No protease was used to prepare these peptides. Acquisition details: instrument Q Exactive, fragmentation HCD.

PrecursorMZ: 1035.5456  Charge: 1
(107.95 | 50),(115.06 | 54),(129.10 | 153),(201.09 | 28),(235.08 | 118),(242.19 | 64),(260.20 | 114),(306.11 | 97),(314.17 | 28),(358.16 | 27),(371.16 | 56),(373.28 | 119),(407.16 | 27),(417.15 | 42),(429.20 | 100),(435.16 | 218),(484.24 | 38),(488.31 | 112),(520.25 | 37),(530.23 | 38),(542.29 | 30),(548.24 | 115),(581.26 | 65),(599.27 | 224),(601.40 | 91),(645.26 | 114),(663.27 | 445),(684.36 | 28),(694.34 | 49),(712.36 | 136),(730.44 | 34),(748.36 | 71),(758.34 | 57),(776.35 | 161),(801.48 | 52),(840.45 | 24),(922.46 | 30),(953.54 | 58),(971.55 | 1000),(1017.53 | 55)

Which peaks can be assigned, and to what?
internal-AE 201.09, b2 235.08, y2-H2O 242.19, y2 260.20, b3 306.11, internal-AEL 314.17, internal-ELD 358.16, b4-CH4SO 371.16, y3 373.28, a4 407.16, b4-H2O 417.15, internal-AELD 429.20, b4 435.16, b5-CH4SO 484.24, y4 488.31, a5 520.25, b5-H2O 530.23, b5 548.24, b6-CH4SO 599.27, y5 601.40, b6-H2O 645.26, b6 663.27, b7-CH4SO 712.36, y6 730.44, a7 748.36, b7-H2O 758.34, b7 776.35, y7 801.48, b8-CH4SO 840.45, p-CH4SO 971.55, p-H2O 1017.53

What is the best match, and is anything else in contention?
SM[Oxidation]AELDIKL
Certainty: high, 99%
Close rivals: -

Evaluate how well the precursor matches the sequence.
Theory gives m/z 1035.5391; the error is then +6.3 ppm.